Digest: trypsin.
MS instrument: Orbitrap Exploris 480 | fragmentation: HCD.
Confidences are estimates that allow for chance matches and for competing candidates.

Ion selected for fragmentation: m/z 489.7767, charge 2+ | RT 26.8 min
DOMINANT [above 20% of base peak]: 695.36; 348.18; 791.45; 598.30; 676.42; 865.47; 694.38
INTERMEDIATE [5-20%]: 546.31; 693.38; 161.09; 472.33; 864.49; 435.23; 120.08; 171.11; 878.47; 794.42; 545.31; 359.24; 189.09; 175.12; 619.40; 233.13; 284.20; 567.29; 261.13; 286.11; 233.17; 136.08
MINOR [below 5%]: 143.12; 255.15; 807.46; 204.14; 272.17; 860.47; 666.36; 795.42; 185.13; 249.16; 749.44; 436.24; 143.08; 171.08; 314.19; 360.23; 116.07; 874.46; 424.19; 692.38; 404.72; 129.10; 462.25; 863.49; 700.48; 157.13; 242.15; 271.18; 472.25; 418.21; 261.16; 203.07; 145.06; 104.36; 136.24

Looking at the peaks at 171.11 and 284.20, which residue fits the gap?
The gap equals 113.09 and corresponds to leucine or isoleucine (L/I), which has a residue mass of 113.08.

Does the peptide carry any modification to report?
No, none to report.

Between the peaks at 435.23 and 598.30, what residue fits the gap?
The spacing of 163.07 matches tyrosine (Y), whose residue mass is 163.06.

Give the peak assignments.
y1+ 175.12, y2+ 272.17, y3+ 435.23, y4+ 598.30, y5+ 695.36, y5++ 348.18, y6++ 404.72, y7+ 865.47, b2+ 171.11, b3+ 284.20, y2-NH3+ 255.15, y3-NH3+ 418.21, a2+ 143.12, internal-PY-CO 233.13, internal-PY 261.13, internal-PYY 424.19, Imm-Y 136.08

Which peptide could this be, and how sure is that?
LGLPYYPR [confident, 99%]

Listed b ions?
b2 and b3.

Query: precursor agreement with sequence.
The computed m/z is 489.7740; the error is therefore +5.5 ppm.

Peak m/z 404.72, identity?
You are looking at y6++ at m/z 404.72, which corresponds to the last 6 residues (LPYYPR), charge 2+.

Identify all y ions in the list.
y1, y2, y3, y4, y5, y6 and y7.